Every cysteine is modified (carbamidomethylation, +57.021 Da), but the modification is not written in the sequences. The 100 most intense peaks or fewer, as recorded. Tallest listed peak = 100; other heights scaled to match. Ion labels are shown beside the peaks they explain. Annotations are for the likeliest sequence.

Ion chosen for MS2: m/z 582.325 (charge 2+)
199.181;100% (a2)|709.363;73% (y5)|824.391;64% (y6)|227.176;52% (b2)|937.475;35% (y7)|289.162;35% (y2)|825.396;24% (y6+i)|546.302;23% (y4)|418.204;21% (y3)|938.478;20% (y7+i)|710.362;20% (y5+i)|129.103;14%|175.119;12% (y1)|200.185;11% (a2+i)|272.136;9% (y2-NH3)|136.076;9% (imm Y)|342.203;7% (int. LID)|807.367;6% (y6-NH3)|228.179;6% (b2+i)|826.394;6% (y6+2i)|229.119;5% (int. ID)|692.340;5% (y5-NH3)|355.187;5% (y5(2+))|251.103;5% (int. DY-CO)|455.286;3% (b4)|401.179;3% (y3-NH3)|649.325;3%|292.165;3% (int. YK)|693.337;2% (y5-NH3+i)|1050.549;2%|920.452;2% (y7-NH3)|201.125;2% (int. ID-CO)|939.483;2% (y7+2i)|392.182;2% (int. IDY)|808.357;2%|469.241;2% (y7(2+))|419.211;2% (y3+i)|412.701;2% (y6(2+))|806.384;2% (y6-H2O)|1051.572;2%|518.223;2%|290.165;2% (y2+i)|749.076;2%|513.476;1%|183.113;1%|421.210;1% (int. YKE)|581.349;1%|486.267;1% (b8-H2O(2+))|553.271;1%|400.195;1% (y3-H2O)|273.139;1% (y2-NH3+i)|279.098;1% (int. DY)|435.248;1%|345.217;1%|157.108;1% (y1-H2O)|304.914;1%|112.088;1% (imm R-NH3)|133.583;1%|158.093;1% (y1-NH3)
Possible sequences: {"LLIDYKENR": "99%"}
Modifications: none
Molecular formula: C52H86N14O16
Calculated monoisotopic mass: 1162.6346 Da
Cleavages seen: 7 of 8
From protein: Plexin-A4 (PLXNA4, Q9HCM2)
Residues: 118-126
Measured neutral mass: 1162.635 Da
Stretches of unproven order: none

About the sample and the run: This sample is of Homo sapiens origin. Fragmentation | HCD.